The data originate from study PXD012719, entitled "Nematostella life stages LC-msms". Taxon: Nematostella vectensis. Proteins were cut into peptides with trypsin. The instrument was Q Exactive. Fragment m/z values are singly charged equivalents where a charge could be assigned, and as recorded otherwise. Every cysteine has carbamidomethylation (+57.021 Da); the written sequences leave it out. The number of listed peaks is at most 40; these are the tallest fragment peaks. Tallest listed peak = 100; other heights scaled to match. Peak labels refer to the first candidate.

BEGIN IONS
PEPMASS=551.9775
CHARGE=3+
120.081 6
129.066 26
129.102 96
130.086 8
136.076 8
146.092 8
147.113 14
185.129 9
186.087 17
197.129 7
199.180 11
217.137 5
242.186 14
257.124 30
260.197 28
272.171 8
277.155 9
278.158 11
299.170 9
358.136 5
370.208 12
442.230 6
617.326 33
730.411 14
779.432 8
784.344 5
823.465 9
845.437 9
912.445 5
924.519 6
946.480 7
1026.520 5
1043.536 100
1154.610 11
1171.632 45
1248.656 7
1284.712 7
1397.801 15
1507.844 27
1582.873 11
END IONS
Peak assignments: y(1) 147.11, y(2) 260.20, y(5) 617.33, y(6) 730.41, y(7) 845.44, y(8) 946.48, y(9) 1043.54, y(10) 1171.63, y(11) 1284.71, y(12) 1397.80, y(14) 1582.87, b(2) 129.07, b(3) 257.12, b(4) 370.21, b(9) 924.52, y(1)-H2O 129.10, y(1)-NH3 130.09, y(2)-H2O 242.19, y(9)-NH3 1026.52, y(10)-NH3 1154.61, y(13)-H2O 1507.84, int. GQ 186.09, int. GQL 299.17, int. NQD 358.14, int. KPTD 442.23
First choice: AGQLIKPTDINQDLK
Estimated probability: 0.99
Other possibilities: none
Calculated mass: 1652.9097 Da
Error: +0.6 ppm
Explained intensity: 83%
Protein match: Integrin alpha-2 domain-containing protein (NEMVEDRAFT_v1g238305, A7RHH6)
Protein positions: 434-448
Species: Nematostella vectensis
Precursor neutral mass: 1652.911 Da